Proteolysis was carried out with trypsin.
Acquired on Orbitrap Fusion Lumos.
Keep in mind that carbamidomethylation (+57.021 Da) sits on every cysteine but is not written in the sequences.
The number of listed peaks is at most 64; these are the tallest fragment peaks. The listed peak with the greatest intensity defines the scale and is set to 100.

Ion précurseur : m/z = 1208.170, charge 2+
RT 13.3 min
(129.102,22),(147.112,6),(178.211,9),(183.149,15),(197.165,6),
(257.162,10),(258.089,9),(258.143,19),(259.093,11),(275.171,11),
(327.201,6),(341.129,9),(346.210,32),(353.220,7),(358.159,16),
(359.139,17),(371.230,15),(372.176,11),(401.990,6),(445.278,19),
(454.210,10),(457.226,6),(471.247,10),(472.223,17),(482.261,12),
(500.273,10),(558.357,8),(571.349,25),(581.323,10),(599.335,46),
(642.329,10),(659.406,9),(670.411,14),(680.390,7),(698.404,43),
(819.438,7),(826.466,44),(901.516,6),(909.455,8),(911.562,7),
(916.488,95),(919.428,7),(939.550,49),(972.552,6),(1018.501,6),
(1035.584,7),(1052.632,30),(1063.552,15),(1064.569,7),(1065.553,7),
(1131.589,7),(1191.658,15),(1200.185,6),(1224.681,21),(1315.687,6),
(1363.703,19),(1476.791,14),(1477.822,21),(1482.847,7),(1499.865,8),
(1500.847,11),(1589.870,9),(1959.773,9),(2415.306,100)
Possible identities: {"KLEEVVQILGDKFPCTLVAQK": "99%"}
Mods: only the fixed ones
Calculated monoisotopic mass: 2414.3243 Da
Precursor neutral mass: 2414.325 Da
Ions assigned: 129.102 y1-H2O, 147.112 y1, 257.162 y2-H2O, 258.089 int(PC), 258.143 y2-NH3, 259.093 int(EE), 275.171 y2, 327.201 int(VVQ), 341.129 int(PCT-H2O), 346.210 y3, 353.220 b3-H2O, 358.159 int(EEV), 359.139 int(PCT), 371.230 b3, 372.176 int(LEE), 445.278 y4, 457.226 int(EEVV), 471.247 int(LEEV), 472.223 int(PCTL), 482.261 b4-H2O, 500.273 b4, 558.357 y5, 581.323 b5-H2O, 599.335 b5, 642.329 int(PCTLVA), 659.406 y6, 670.411 a6, 680.390 b6-H2O, 698.404 b6, 819.438 y7, 826.466 b7, 916.488 y8, 939.550 b8, 1035.584 b18²⁺, 1052.632 b9, 1063.552 y9, 1191.658 y10, 1224.681 b11, 1363.703 y12, 1476.791 y13, 1499.865 b13, 1589.870 y14